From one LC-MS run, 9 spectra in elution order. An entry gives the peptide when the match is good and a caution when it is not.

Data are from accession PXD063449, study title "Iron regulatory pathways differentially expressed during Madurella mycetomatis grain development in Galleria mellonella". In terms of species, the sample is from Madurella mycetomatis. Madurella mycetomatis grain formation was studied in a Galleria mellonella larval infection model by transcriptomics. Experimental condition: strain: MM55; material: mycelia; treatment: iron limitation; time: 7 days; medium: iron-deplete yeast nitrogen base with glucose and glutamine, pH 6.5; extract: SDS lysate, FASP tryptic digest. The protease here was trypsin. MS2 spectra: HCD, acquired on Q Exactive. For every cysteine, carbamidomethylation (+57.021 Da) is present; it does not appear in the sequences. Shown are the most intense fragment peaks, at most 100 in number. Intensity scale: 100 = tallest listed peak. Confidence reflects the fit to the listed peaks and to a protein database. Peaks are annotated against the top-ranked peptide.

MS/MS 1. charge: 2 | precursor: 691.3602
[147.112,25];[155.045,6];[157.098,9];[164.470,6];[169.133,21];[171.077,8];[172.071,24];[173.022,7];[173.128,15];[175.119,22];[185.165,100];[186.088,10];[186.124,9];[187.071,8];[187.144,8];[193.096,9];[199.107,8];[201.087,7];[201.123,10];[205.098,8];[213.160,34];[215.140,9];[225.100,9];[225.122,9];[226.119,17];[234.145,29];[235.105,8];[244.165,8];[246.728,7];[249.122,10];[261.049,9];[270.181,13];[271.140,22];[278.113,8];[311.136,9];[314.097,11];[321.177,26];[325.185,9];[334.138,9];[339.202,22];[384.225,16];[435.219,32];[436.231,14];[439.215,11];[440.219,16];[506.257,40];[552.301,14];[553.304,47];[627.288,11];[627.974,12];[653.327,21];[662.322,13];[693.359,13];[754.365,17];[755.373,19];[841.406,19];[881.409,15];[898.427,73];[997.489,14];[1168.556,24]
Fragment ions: 147.112 = y1+, 234.145 = y2+, 321.177 = y3+, 435.219 = y4+, 506.257 = y5+, 653.327 = y6+, 754.365 = y7+, 841.406 = y8+, 898.427 = y9+, 997.489 = y10+, 1168.556 = y12+, 213.160 = b2+, 270.181 = b3+, 384.225 = b4+, 185.165 = a2+, 157.098 = internal VG, 172.071 = internal GN, 186.088 = internal AN, 249.122 = internal TF, 271.140 = internal VGN, 755.373 = y7+ isotope
Best hit: LVGNVGSTFANSSK with an M+1 precursor
Conf.: 0.99
Formula: C59H97N17O21; Bond coverage: 12 of 13; Organism: Madurella mycetomatis

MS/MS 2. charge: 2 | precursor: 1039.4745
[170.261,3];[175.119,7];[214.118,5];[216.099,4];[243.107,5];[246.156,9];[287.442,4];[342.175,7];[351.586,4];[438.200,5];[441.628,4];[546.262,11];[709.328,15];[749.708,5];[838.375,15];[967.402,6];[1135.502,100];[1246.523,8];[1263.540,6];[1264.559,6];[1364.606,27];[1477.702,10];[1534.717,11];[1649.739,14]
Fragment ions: 175.119 = y1+, 246.156 = y2+, 546.262 = y5+, 709.328 = y6+, 838.375 = y7+, 967.402 = y8+, 1135.502 = y10+, 1263.540 = y11+, 1364.606 = y12+, 1477.702 = y13+, 1534.717 = y14+, 1649.739 = y15+, 214.118 = b2+, 342.175 = b3+, 1246.523 = y11-NH3+, 216.099 = internal QS, 243.107 = internal NQ
Best hit: VNQSN(deam)GLTQPAEEYGNEAR
Conf.: 0.90
Formula: C85H132N26O35; Bond coverage: 14 of 18; Organism: Madurella mycetomatis

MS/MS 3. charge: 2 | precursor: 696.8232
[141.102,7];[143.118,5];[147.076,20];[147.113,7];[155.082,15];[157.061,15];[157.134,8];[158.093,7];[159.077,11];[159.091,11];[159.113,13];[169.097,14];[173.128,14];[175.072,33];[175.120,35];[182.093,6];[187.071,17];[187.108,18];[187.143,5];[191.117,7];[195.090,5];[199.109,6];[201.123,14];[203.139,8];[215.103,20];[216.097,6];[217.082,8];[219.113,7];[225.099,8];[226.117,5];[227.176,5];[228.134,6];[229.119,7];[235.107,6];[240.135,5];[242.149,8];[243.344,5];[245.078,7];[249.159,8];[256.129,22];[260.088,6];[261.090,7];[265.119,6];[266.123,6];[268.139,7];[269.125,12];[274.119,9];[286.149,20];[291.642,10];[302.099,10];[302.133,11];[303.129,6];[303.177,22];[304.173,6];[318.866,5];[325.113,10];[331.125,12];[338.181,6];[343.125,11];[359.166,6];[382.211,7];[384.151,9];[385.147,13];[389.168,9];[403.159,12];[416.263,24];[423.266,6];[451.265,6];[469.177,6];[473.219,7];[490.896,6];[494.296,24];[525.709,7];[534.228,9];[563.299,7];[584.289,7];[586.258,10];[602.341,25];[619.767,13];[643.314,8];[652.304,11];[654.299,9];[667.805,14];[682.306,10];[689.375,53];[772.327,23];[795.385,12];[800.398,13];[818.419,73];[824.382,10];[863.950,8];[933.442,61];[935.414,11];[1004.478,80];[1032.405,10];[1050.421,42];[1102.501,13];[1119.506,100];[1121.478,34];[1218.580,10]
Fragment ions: 175.120 = y1+, 303.177 = y2+, 416.263 = y3+, 602.341 = y4+, 689.375 = y5+, 818.419 = y6+, 933.442 = y7+, 1004.478 = y8+, 1119.506 = y9+, 1218.580 = y10+, 175.072 = b2+, 389.168 = b4+, 158.093 = y1-NH3+, 286.149 = y2-NH3+, 800.398 = y6-H2O+, 157.061 = b2-H2O+, 256.129 = b3-H2O+, 147.076 = a2+, 159.077 = internal DA-CO, 159.113 = internal SV-CO, 169.097 = internal SV-H2O, 187.071 = internal DA, 187.108 = internal SV, 215.103 = internal VD, 217.082 = internal ES, 242.149 = internal IQ, 245.078 = internal DE, 274.119 = internal SW, 302.099 = internal DAD, 302.133 = internal SVD, 403.159 = internal ESW, 159.091 = imm. W
Best hit: SSVDADESWIQR
Conf.: 0.99
Formula: C58H89N17O23; Bond coverage: 10 of 11; Organism: Madurella mycetomatis

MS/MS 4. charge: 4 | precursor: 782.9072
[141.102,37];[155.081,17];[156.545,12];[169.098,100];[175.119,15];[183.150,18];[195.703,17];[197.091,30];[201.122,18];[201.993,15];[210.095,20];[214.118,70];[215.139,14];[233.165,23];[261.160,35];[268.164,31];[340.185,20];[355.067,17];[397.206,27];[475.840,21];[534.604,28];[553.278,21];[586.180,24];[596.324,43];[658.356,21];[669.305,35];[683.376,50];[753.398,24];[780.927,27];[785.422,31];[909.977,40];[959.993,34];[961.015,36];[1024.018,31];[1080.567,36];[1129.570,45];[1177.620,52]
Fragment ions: 780.927 = y14++, 909.977 = y16++, 1024.018 = y18++, 1177.620 = y21++, 785.422 = y21+++, 214.118 = b2+, 1080.567 = b10+, 197.091 = b2-NH3+, 268.164 = internal PAV, 340.185 = internal PLE, 397.206 = internal PAVE
Best hit: VNYPAVEPPLEVEEPASRPTSRPTSLYK with an M+2 precursor
Conf.: 0.60

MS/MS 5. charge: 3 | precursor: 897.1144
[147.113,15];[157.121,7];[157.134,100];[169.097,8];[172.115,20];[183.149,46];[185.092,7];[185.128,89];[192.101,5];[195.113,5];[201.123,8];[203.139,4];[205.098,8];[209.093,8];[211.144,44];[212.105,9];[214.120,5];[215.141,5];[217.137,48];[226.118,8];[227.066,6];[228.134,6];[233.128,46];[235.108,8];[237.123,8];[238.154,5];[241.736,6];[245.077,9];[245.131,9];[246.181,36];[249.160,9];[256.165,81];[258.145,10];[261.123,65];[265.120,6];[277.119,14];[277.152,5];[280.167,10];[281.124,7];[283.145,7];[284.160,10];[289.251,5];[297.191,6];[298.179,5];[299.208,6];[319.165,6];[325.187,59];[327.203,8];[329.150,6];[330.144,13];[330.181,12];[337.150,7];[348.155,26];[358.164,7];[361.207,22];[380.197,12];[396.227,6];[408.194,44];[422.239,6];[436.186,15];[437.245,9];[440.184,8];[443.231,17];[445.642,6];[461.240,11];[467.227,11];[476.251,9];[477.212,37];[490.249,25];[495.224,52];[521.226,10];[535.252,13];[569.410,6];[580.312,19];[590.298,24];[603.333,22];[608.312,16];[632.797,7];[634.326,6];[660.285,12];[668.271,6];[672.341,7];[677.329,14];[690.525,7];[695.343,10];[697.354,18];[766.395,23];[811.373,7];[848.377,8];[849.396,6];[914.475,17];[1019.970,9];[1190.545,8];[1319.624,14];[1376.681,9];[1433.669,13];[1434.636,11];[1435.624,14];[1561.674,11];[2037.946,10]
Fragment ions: 147.113 = y1+, 246.181 = y2+, 361.207 = y3+, 490.249 = y4+, 603.333 = y5+, 766.395 = y6+, 185.128 = b2+, 256.165 = b3+, 327.203 = b4+, 238.154 = b3-H2O+, 157.134 = a2+, 299.208 = a4+, 325.187 = internal PLN, 330.144 = internal PSY-H2O, 348.155 = internal PSY, 422.239 = internal PLNP, 440.184 = internal EFY, 476.251 = internal PSYK, 521.226 = internal YIED, 535.252 = internal YKQD
Best hit: AIAAPLNPSYKQDEFEFYIEDVK with an M+2 precursor
Conf.: 0.90
Formula: C125H183N27O39; Bond coverage: 9 of 22; Organism: Madurella mycetomatis

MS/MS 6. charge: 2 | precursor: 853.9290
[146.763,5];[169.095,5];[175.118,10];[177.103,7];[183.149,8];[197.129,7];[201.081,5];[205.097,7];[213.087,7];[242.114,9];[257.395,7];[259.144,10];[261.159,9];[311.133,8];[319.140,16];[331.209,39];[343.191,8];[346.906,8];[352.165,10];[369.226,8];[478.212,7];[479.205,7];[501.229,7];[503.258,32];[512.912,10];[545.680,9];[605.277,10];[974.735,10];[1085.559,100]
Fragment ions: 175.118 = y1+, 331.209 = y3+, 503.258 = y5+, 1085.559 = y11+, 205.097 = b2+, 352.165 = b3+, 605.277 = b6-NH3+, 177.103 = a2+, 197.129 = internal VP, 242.114 = internal PGS, 319.140 = internal FGN
Best hit: GFFGNVPGSLLDGDVGR
Conf.: 0.90
Formula: C76H115N21O24; Bond coverage: 6 of 16; Organism: Madurella mycetomatis

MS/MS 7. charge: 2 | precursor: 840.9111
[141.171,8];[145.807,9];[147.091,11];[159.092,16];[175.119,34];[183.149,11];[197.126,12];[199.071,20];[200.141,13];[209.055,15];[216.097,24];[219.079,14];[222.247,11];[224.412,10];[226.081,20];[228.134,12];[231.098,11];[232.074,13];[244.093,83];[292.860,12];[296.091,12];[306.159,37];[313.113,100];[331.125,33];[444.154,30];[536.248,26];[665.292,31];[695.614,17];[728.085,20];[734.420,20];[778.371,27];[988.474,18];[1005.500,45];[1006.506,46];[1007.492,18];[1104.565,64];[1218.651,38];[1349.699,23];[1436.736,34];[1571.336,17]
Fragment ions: 175.119 = y1+, 306.159 = y2+, 536.248 = y4+, 665.292 = y5+, 778.371 = y6+, 1005.500 = y8+, 1104.565 = y9+, 244.093 = b2+, 331.125 = b3+, 988.474 = y8-NH3+, 226.081 = b2-H2O+, 313.113 = b3-H2O+, 444.154 = b4-H2O+, 216.097 = a2+, 200.141 = internal NL-CO, 219.079 = internal SM, 228.134 = internal NL, 231.098 = internal ET, 1006.506 = y8+ isotope
Best hit: NESMIVNLLETEMR with an M+2 precursor
Conf.: 0.99
Formula: C69H119N19O25S2; Bond coverage: 9 of 13; Organism: Madurella mycetomatis

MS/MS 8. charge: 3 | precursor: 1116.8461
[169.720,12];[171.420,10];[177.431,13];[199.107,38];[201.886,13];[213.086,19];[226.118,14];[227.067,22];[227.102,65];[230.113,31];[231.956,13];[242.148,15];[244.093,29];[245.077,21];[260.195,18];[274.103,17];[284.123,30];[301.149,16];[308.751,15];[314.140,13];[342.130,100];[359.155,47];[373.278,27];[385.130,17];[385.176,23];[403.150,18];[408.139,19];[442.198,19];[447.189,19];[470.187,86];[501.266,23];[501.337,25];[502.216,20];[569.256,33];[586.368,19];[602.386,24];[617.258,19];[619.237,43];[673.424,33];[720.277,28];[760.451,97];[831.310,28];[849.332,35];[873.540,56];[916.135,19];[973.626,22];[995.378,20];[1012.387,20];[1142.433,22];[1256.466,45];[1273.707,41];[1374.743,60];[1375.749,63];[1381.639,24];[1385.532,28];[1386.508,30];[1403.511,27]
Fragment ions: 260.195 = y2+, 373.278 = y3+, 501.337 = y4+, 602.386 = y5+, 673.424 = y6+, 760.451 = y7+, 873.540 = y8+, 1273.707 = y12+, 1374.743 = y13+, 199.107 = b2+, 314.140 = b3+, 385.176 = b4+, 720.277 = b7+, 849.332 = b8+, 1012.387 = b9+, 1256.466 = b11+, 1403.511 = b12+, 831.310 = b8-H2O+, 1385.532 = b12-H2O+, 274.103 = internal TGD, 284.123 = internal PDA, 301.149 = internal ATQ, 342.130 = internal PED, 408.139 = internal DEY, 447.189 = internal PDAY, 470.187 = internal PEDQ, 569.256 = internal PEDQV, 619.237 = internal PDAYGD, 1375.749 = y13+ isotope
Best hit: TPDAYGDEYEDFPEDQVTGDEVLSATQILK with an M+3 precursor
Conf.: 0.98
Formula: C146H217N33O57; Bond coverage: 17 of 29; Organism: Madurella mycetomatis

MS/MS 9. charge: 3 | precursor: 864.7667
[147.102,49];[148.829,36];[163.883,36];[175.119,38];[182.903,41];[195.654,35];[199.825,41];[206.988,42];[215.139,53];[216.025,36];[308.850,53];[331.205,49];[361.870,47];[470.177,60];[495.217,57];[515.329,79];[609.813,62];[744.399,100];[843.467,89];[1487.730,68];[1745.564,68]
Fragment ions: 175.119 = y1+, 331.205 = y3+, 515.329 = y5+, 744.399 = y7+, 843.467 = y8+
Best hit: GNDTVAILEDLSTN(deam)GTFVNDALVGR
Conf.: 0.40
Also possible: GN(deam)DTVAILEDLSTNGTFVNDALVGR [0.10]; GNDTVAILEDLSTNGTFVNDALVGR with an M+1 precursor [0.05]
The 1 Da shift has two readings: isotope or deamidation.